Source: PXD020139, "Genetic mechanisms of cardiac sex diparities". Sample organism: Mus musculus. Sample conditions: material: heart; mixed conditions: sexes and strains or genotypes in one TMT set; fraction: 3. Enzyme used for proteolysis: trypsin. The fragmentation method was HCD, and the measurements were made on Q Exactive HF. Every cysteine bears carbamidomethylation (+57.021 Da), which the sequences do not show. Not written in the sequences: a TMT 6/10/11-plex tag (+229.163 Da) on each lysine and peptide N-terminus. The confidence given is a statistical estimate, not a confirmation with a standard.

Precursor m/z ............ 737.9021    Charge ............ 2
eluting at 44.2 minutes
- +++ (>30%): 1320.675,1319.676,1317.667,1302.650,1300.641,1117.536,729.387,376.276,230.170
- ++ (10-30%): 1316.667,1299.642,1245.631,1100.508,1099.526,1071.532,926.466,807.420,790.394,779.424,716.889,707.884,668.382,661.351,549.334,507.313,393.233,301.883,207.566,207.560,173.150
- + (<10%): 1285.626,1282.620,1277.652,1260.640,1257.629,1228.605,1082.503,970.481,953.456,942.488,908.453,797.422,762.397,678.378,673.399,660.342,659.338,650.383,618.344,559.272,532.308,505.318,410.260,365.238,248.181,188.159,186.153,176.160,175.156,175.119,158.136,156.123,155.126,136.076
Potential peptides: {"YREEYEK": "very high"}
Modified residues: only the fixed ones; Formula: C61[13C]8H105N13[15N]2O20; Theoretical neutral mass: 1473.7869 Da; Precursor mass error: +1.8 ppm; Share of listed intensity explained: 40%; Backbone bonds with an ion: 6 of 6; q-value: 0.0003; Order not fixed by the main ion series: none
Fragment assignments:
136.08,imm(Y)
230.17,cleaved tag
365.24,a1
376.28,y1
393.23,b1
505.32,y2
532.31,b2-NH3
549.33,b2
650.38,a3
661.35,b3-NH3
668.38,y3
678.38,b3
729.39,prec-NH3^2
779.42,a4
790.39,b4-NH3
797.42,y4
807.42,b4
908.45,y5-H2O
926.47,y5
942.49,a5
953.46,b5-NH3
970.48,b5
1071.53,a6
1082.50,b6-NH3
1099.53,b6